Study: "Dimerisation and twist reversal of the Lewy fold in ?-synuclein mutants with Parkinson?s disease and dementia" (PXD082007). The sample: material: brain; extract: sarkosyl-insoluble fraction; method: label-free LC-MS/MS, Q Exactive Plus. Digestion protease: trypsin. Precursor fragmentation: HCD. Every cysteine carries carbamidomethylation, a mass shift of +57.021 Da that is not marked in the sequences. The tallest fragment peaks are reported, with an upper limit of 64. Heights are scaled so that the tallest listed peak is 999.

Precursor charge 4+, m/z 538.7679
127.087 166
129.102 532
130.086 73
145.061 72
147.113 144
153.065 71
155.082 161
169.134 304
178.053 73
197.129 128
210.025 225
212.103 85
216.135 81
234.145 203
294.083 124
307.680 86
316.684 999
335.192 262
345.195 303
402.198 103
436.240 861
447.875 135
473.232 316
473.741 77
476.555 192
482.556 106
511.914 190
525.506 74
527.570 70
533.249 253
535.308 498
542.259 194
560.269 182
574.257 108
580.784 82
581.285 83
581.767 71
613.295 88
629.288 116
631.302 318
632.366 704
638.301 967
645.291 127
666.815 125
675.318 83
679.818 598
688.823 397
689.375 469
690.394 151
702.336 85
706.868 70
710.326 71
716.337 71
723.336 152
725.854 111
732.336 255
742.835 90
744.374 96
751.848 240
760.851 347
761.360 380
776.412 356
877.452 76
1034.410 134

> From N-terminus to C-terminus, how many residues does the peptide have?
22 residues long.

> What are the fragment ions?
147.113	y1
234.145	y2
335.192	y3
436.240	y4
535.308	y5
632.366	y6
316.684	y6 2+
689.375	y7
345.195	y7 2+
776.412	y8
877.452	y9
725.854	y14 2+
675.318	y21 3+
402.198	b4
473.232	b5
560.269	b6
631.302	b7
702.336	b8
580.784	b12 2+
638.301	b13 2+
688.823	b14 2+
732.336	b15 2+
760.851	b16 2+
129.102	y1-H2O
130.086	y1-NH3
216.135	y2-H2O
307.680	y6-H2O 2+
542.259	b6-H2O
613.295	b7-H2O
629.288	b13-H2O 2+
679.818	b14-H2O 2+
723.336	b15-H2O 2+
751.848	b16-H2O 2+
127.087	internal GP-CO
145.061	internal GS
155.082	internal GP
169.134	internal PV-CO
197.129	internal PV
581.285	b12 2+ isotope

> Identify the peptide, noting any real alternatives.
KGSEASAASRQSDTSGPVTTSK [99%]

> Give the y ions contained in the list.
y1, y2, y3, y4, y5, y6, y7, y8, y9, y14 and y21.

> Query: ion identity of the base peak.
The signal at m/z 316.684 is annotated y6 2+: the last 6 residues (PVTTSK), charge 2+.

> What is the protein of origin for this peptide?
Huntingtin (HTT, P42858), residues 1202 to 1223.